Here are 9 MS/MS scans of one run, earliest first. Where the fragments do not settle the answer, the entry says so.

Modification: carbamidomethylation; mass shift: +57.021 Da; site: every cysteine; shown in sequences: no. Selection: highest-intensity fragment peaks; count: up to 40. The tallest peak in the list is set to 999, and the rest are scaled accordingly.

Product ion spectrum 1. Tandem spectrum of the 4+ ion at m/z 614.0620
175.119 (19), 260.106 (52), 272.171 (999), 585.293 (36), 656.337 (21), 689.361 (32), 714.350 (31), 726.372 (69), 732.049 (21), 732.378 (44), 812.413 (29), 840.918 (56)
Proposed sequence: VCQVTGKGPVTGNNISHANN(+0.98)KTR (20%); alternatively VCQVTGKGPVTGN(+0.98)NISHANNKTR (20%); alternatively VCQVTGKGPVTGNN(+0.98)ISHANNKTR (20%); alternatively VCQVTGKGPVTGNNISHAN(+0.98)NKTR (20%)
Same sequence; the site is what is uncertain.
Source protein: Large ribosomal subunit protein bL28 (rpmB, Q88C99)
Ion assignments for the leading candidate:
175.119 19 y1
260.106 52 b2
272.171 999 n/a
585.293 36 n/a
656.337 21 y19+++
689.361 32 y20+++
714.350 31 y13++
726.372 69 n/a
732.049 21 y21+++
732.378 44 y21+++ M+1
812.413 29 y15++
840.918 56 y16++

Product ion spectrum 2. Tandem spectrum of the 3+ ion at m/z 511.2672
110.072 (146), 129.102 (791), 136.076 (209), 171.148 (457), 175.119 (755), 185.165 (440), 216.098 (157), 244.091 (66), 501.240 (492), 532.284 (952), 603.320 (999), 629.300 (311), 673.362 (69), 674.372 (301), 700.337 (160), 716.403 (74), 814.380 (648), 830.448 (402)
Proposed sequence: RSAADQANLASQAAR selected as M+2 (99%)
Source protein: Uncharacterized protein (PP_5551, A0A140FWA4); Order taken from the database: R1-D5, S11-A14
Ion assignments:
110.072 146 n/a
129.102 791 n/a
136.076 209 n/a
171.148 457 n/a
175.119 755 y1
185.165 440 n/a
216.098 157 int. SQ
244.091 66 int. DQ
501.240 492 b5
532.284 952 y5
603.320 999 y6
629.300 311 b6
673.362 69 n/a
674.372 301 n/a
700.337 160 b7
716.403 74 y7
814.380 648 b8
830.448 402 y8

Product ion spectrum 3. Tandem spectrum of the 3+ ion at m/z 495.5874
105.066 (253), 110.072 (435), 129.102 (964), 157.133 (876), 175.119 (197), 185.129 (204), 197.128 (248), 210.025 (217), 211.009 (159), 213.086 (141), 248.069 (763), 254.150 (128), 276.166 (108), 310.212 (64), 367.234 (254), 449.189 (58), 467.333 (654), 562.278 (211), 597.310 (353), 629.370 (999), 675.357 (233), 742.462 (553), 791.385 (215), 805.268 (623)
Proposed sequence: AGRTPNPDILCNR selected as M+1 (90%)
Source protein: tRNA-specific 2-thiouridylase MnmA (mnmA, Q88FR9); Order taken from the database: A1-N6, P7-D8, C11-N12
Ion assignments:
105.066 253 n/a
110.072 435 n/a
129.102 964 n/a
157.133 876 n/a
175.119 197 y1
185.129 204 n/a
197.128 248 n/a
210.025 217 n/a
211.009 159 n/a
213.086 141 n/a
248.069 763 n/a
254.150 128 n/a
276.166 108 n/a
310.212 64 n/a
367.234 254 n/a
449.189 58 y3
467.333 654 n/a
562.278 211 y4
597.310 353 b6
629.370 999 n/a
675.357 233 y5
742.462 553 n/a
791.385 215 b8-H2O
805.268 623 n/a

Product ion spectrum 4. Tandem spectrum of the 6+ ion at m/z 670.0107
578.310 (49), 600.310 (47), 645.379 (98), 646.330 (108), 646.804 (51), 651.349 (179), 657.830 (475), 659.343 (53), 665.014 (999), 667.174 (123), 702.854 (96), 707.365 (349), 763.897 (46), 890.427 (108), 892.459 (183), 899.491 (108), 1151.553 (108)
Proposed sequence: HTKPNPM(+15.99)AGVQGGIVEKEAPLHASNVAIFNGETNKADR selected as M+1 (35%); alternatively HTKPNPMSGVQGGIVEKEAPLHASNVAIFNGETNKADR selected as M+1 (15%)
More than one peptide fits the precursor and some of the fragments.
Ion assignments for the leading candidate:
578.310 49 b5
600.310 47 n/a
645.379 98 n/a
646.330 108 n/a
646.804 51 n/a
651.349 179 n/a
657.830 475 n/a
659.343 53 y12-H2O++
665.014 999 n/a
667.174 123 n/a
702.854 96 b14++
707.365 349 n/a
763.897 46 n/a
890.427 108 y8
892.459 183 n/a
899.491 108 n/a
1151.553 108 y10

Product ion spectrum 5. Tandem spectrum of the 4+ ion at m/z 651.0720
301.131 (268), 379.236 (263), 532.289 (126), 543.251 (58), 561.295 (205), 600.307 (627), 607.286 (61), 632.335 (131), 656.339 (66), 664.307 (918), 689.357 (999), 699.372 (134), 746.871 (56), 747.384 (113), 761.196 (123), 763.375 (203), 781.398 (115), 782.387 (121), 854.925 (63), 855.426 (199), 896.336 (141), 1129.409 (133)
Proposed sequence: HYEIIFLVHPDQSEQVGGM(+15.99)VER selected as M+2 (90%)
Source protein: Small ribosomal subunit protein bS6 (rpsF, Q88DE8); Order taken from the database: H1-Y2, E3-I4, F6-Q12, S13-E14, G18-R22
Ion assignments:
301.131 268 b2
379.236 263 n/a
532.289 126 n/a
543.251 58 b4
561.295 205 n/a
600.307 627 y6-CH4SO
607.286 61 y5
632.335 131 n/a
656.339 66 b5
664.307 918 y6
689.357 999 n/a
699.372 134 y7-CH4SO
746.871 56 b12++
747.384 113 n/a
761.196 123 n/a
763.375 203 y7
781.398 115 b13-H2O++
782.387 121 n/a
854.925 63 b14++
855.426 199 b14++ M+1
896.336 141 n/a
1129.409 133 n/a

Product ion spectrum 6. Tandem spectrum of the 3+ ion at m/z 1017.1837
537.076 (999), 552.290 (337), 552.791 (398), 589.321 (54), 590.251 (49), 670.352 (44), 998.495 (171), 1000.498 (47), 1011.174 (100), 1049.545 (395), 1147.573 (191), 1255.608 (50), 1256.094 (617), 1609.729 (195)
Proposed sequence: RGDKVPANASMLVVDDSDKPAMLEGIYR selected as M+2 (60%)
Ion assignments:
537.076 999 n/a
552.290 337 n/a
552.791 398 n/a
589.321 54 y10++
590.251 49 n/a
670.352 44 b13++
998.495 171 n/a
1000.498 47 n/a
1011.174 100 n/a
1049.545 395 y9
1147.573 191 n/a
1255.608 50 n/a
1256.094 617 n/a
1609.729 195 y14

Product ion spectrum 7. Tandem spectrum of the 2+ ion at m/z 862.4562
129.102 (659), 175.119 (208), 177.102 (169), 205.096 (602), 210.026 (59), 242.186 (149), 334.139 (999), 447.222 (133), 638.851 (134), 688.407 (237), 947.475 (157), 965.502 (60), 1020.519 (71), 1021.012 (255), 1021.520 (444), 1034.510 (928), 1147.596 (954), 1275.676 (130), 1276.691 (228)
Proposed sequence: GFELKLSSEVQDITR selected as M+2 (99%)
Source protein: Probable malate:quinone oxidoreductase 2 (mqo2, Q88NF9); Order taken from the database: G1-F2, S8-T14
Ion assignments:
129.102 659 n/a
175.119 208 y1
177.102 169 a2
205.096 602 b2
210.026 59 n/a
242.186 149 int. LK
334.139 999 b3
447.222 133 b4
638.851 134 n/a
688.407 237 b6
947.475 157 y8
965.502 60 n/a
1020.519 71 n/a
1021.012 255 n/a
1021.520 444 n/a
1034.510 928 y9
1147.596 954 y10
1275.676 130 y11
1276.691 228 n/a

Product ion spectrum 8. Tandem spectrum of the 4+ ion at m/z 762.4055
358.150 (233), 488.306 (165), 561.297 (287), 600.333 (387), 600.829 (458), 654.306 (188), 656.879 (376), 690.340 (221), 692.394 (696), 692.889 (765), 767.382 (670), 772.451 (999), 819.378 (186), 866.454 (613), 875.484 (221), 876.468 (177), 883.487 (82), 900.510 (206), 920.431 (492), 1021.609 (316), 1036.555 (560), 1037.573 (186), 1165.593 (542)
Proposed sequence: NRLGHTPVPVQLAIGSEDNFQGQVDLIK selected as M+1 (45%); alternatively NRLGHTPVPVQLAIGSEDN(+0.98)FQGQVDLIK (35%)
Ion assignments for the leading candidate:
358.150 233 n/a
488.306 165 y4
561.297 287 n/a
600.333 387 b11++
600.829 458 b11++ M+1
654.306 188 n/a
656.879 376 b12++
690.340 221 n/a
692.394 696 b13++
692.889 765 n/a
767.382 670 n/a
772.451 999 y7
819.378 186 n/a
866.454 613 n/a
875.484 221 b8
876.468 177 b17-H2O++
883.487 82 y8-NH3
900.510 206 y8
920.431 492 n/a
1021.609 316 n/a
1036.555 560 n/a
1037.573 186 n/a
1165.593 542 n/a

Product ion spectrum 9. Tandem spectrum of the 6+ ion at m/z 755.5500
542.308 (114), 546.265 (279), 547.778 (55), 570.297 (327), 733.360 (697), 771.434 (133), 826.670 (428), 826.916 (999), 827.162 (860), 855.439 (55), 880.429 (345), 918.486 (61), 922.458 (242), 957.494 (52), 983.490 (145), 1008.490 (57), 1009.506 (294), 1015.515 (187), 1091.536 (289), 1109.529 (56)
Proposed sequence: RLDANYFQTLPYLQNFNEGKGTHLETVVGVHVEPFGGYSK selected as M+3 (35%); alternatively RLDANYFQTLPYLQNFNEGKGTHLDTVIGVHVEPFGGYSK selected as M+3 (15%)
More than one peptide fits the precursor and some of the fragments.
Ion assignments for the leading candidate:
542.308 114 n/a
546.265 279 b9-H2O++
547.778 55 n/a
570.297 327 b5
733.360 697 b6
771.434 133 n/a
826.670 428 n/a
826.916 999 n/a
827.162 860 n/a
855.439 55 n/a
880.429 345 b7
918.486 61 n/a
922.458 242 n/a
957.494 52 n/a
983.490 145 y9
1008.490 57 b8
1009.506 294 n/a
1015.515 187 n/a
1091.536 289 b9-H2O
1109.529 56 b9

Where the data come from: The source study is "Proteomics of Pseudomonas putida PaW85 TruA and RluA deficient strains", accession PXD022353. Source organism: Pseudomonas putida KT2440. Recorded for this sample: strain: PaW85 (KT2440 isogenic); material: whole cells; genotype: rluA deletion; medium: M9 glucose + casamino acids; time: mid-log phase. enzyme=trypsin. Spectrometer: LTQ Orbitrap XL.